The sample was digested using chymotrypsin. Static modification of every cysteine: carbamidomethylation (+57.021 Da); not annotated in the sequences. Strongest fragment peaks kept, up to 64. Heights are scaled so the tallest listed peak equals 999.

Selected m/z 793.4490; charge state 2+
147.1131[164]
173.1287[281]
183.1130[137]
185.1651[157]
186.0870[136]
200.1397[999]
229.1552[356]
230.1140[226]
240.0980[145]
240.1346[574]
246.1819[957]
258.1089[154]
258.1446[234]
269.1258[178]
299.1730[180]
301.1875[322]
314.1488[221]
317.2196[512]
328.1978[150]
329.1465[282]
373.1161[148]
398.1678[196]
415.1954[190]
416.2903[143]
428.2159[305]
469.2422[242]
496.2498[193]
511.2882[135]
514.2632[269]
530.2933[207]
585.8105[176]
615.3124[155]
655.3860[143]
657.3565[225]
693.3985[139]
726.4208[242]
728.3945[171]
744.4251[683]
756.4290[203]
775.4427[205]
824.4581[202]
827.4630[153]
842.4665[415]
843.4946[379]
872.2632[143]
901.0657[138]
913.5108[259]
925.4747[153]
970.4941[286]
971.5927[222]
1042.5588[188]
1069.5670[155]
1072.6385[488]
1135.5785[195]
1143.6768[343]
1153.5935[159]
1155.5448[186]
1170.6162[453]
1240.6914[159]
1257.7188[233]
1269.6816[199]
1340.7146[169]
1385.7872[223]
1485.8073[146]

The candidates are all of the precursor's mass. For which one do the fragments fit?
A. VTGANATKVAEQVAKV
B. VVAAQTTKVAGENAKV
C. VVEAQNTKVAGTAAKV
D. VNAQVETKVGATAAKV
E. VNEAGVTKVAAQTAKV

(A)
How many b and y ions does each candidate match? 21 for A, 4 for B, 4 for C, 4 for D and 4 for E.

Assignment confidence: 99%
Matched peaks: 173.1287 is a2; 183.1130 is b2-H2O; 186.0870 is int(AN); 200.1397 is int(AK); 229.1552 is y2-NH3; 230.1140 is int(TGA); 240.0980 is int(EQ-H2O); 240.1346 is b3-H2O; 246.1819 is y2; 258.1089 is int(EQ); 258.1446 is b3; 299.1730 is int(QVA); 301.1875 is int(ATK); 314.1488 is int(GANA); 317.2196 is y3; 329.1465 is int(AEQ); 416.2903 is y4; 428.2159 is int(VAEQ); 496.2498 is b6-H2O; 514.2632 is b6; 585.8105 is b12²⁺; 615.3124 is b7; 655.3860 is y6-H2O; 693.3985 is y14²⁺; 726.4208 is y7-H2O; 744.4251 is y7; 824.4581 is b9-H2O; 842.4665 is b9; 843.4946 is y8; 913.5108 is b10; 971.5927 is y9; 1042.5588 is b11; 1072.6385 is y10; 1143.6768 is y11; 1153.5935 is b12-NH3; 1170.6162 is b12; 1240.6914 is y12-NH3; 1257.7188 is y12; 1269.6816 is b13; 1340.7146 is b14; 1385.7872 is y14